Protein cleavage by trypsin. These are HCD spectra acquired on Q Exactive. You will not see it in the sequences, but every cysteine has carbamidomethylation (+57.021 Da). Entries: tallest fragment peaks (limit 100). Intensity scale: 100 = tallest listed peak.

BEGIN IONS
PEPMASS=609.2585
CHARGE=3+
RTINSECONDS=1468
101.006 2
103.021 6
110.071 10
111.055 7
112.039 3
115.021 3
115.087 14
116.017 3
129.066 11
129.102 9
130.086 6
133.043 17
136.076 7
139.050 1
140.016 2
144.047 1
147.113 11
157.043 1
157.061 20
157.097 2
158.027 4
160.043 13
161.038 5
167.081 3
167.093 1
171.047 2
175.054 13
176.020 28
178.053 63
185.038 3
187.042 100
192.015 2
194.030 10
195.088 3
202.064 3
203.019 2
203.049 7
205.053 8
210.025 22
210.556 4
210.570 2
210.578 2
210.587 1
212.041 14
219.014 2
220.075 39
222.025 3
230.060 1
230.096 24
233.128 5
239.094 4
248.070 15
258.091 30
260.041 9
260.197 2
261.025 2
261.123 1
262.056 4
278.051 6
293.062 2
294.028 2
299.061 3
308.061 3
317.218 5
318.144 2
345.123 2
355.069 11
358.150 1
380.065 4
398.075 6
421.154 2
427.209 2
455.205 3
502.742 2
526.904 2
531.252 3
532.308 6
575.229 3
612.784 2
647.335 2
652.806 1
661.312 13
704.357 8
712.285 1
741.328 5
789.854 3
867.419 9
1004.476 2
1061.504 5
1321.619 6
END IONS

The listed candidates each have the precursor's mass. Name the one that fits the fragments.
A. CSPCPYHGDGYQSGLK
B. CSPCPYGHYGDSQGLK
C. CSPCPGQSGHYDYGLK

Answer: B

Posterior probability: 0.99
What each peak is:
| m/z | ion |
|---|---|
| 220.08 | a2 |
| 133.04 | a1 |
| 248.07 | b2 |
| 661.31 | y12^2 |
| 147.11 | y1 |
| 110.07 | Imm-H |
| 129.10 | y1-H2O |
| 867.42 | y8 |
| 704.36 | y7 |
| 136.08 | Imm-Y |
| 1321.62 | y12 |
| 130.09 | y1-NH3 |
| 532.31 | y5 |
| 317.22 | y3 |
| 741.33 | y13^2 |
| 1061.50 | y10 |
| 531.25 | y10^2 |
| 789.85 | y14^2 |
| 575.23 | int(PCPYG) |
| 455.21 | int(PYGH) |
| 260.20 | y2 |
| 526.90 | y14^3 |
| 502.74 | y9^2 |
| 421.15 | int(CPY) |
| 612.78 | y11^2 |
| 345.12 | b3 |
| 1004.48 | y9 |
| 318.14 | int(PYG) |
| 647.34 | y6 |
| 358.15 | int(YGH) |
| 230.06 | b2-H2O |
| 712.29 | int(PCPYGH) |